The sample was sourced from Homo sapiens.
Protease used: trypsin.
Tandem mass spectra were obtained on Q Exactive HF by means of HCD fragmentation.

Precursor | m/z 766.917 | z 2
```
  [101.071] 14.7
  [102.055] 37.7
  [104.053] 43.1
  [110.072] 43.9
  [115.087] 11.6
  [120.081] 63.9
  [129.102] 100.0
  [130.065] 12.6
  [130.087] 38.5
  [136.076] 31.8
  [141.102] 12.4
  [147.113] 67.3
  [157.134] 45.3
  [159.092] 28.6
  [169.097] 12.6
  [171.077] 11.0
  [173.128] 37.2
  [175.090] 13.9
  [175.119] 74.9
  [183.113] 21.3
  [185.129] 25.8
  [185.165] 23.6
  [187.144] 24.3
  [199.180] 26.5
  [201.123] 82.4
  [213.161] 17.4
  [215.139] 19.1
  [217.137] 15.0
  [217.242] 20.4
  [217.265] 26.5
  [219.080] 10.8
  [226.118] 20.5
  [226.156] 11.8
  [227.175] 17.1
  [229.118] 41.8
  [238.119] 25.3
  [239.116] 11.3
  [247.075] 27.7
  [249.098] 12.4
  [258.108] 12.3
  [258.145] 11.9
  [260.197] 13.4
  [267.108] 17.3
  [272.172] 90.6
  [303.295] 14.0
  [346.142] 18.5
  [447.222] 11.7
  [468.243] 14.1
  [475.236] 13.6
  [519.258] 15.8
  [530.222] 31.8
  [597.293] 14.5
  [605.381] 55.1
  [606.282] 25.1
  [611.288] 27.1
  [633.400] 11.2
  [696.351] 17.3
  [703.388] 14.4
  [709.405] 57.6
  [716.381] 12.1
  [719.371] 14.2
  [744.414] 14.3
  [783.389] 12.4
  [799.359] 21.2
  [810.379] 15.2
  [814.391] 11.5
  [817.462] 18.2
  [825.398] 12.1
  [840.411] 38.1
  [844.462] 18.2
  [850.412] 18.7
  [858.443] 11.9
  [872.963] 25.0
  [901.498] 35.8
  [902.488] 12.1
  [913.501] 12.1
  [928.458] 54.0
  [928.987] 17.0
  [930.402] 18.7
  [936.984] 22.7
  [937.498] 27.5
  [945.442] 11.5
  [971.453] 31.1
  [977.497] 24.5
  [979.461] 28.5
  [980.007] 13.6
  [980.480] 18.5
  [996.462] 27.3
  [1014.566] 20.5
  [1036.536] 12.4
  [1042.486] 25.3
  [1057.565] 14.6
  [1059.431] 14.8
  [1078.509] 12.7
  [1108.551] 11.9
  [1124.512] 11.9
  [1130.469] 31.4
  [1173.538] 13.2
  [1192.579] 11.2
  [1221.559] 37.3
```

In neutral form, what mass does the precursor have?
The neutral mass is 1531.819 Da, from (m/z − 1.00728) × 2.

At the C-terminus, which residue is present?
Arginine, R.

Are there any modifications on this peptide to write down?
No.

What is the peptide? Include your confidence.
DMVITRPDIGFLR
Assignment confidence: 0.99

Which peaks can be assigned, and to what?
* 104.053 = immonium M
* 120.081 = immonium F
* 175.119 = y1
* 219.080 = a2
* 247.075 = b2
* 346.142 = b3
* 605.381 = y5
* 703.388 = y6-NH3
* 709.405 = y12^2
* 716.381 = b6
* 817.462 = y7
* 928.458 = b8
* 1057.565 = y9-NH3